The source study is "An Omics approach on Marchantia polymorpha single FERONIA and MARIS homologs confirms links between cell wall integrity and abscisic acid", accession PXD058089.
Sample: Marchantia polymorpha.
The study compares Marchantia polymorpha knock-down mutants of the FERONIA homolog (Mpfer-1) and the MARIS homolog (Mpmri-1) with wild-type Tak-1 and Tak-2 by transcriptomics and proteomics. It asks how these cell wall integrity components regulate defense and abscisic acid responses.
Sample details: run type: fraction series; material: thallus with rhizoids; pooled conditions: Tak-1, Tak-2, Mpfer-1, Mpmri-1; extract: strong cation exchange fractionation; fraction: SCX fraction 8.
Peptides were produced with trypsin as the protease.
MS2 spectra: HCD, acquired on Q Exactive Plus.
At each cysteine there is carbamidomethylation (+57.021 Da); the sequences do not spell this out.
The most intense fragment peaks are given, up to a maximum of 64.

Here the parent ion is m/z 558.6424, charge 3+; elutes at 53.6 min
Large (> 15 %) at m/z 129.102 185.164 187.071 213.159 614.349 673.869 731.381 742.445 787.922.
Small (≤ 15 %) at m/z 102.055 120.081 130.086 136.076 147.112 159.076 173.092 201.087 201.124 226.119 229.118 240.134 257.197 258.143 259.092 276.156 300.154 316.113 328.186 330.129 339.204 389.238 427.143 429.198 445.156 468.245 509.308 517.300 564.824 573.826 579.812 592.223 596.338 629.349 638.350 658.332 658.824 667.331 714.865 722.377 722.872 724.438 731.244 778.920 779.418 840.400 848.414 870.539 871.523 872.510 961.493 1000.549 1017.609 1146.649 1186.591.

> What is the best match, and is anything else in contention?
VLDAEEFKKPQLEK
Confidence: 99%

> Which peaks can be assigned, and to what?
147.112 = y1 +K, 276.156 = y2 +E, 389.238 = y3 +L, 517.300 = y4 +Q, 614.349 = y5 +P, 742.445 = y6 +K, 870.539 = y7 +K, 1017.609 = y8 +F, 509.308 = y8^2, 1146.649 = y9 +E, 573.826 = y9^2, 638.350 = y10^2 +E, 673.869 = y11^2 +A, 731.381 = y12^2 +D, 787.922 = y13^2 +L, 213.159 = b2 +VL, 328.186 = b3 +D, 129.102 = y1-H2O, 130.086 = y1-NH3, 258.143 = y2-H2O, 596.338 = y5-H2O, 724.438 = y6-H2O, 564.824 = y9-H2O^2, 629.349 = y10-H2O^2, 722.377 = y12-H2O^2, 722.872 = y12-NH3^2, 778.920 = y13-H2O^2, 185.164 = a2, 159.076 = internal DA-CO, 173.092 = internal AE-CO, 187.071 = internal DA, 201.087 = internal AE, 201.124 = internal LD-CO, 226.119 = internal PQ, 229.118 = internal LD, 257.197 = internal KK, 259.092 = internal EE, 300.154 = internal LDA, 316.113 = internal DAE, 330.129 = internal AEE, 339.204 = internal PQL, 429.198 = internal LDAE, 445.156 = internal DAEE, 468.245 = internal PQLE, 102.055 = E immonium, 120.081 = F immonium, 779.418 = y13-H2O^2+i